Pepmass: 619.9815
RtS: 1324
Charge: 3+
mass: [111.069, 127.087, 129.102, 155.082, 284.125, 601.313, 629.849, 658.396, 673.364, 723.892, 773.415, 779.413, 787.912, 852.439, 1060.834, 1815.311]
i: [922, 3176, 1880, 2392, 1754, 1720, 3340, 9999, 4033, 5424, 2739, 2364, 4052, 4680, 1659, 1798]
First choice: GPEQTSGQTAKDPSVSIR
Assignment confidence: probable
Close rivals: none
Elemental formula: C76H128N24O30
Calculated mass: 1856.9228 Da
Protein match: Biorientation of chromosomes in cell division protein 1-like 1 (BOD1L1, Q8NFC6)
Residues: 2507-2524
Order not shown by the fragments: G1-P2, G7-K11, P13-R18
Peak identities: a2 (127.087); b2 (155.082); b3 (284.125); y12^2+ (629.849); y6 (658.396); y13^2+ (673.364); y14^2+ (723.892); y7 (773.415); y15-17^2+ (779.413); y15^2+ (787.912); y16^2+ (852.439)

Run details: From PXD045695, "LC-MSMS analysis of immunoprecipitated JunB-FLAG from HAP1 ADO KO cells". Biological source: Homo sapiens. Flag-Trap immunoprecipitation of JUNB-FLAG, on-bead reduction (DTT), alkylation (chloroacetamide), overnight Arg-C digestion, C18 desalting; nanoLC (Ultimate 3000, EASY-spray) coupled to Orbitrap Eclipse, label-free DDA. Recorded for this sample: strain: HAP1; material: cells; genotype: ADO knockout, transfected with JUNB-FLAG plasmid; health: chronic myelogenous leukemia derived cell line; treatment: non-targeting control siRNA; dose: 25 nM siRNA; medium: IMDM; extract: JUNB-FLAG immunoprecipitation (Flag-Trap), Arg-C digest. Acquisition details: instrument Orbitrap Eclipse, fragmentation HCD.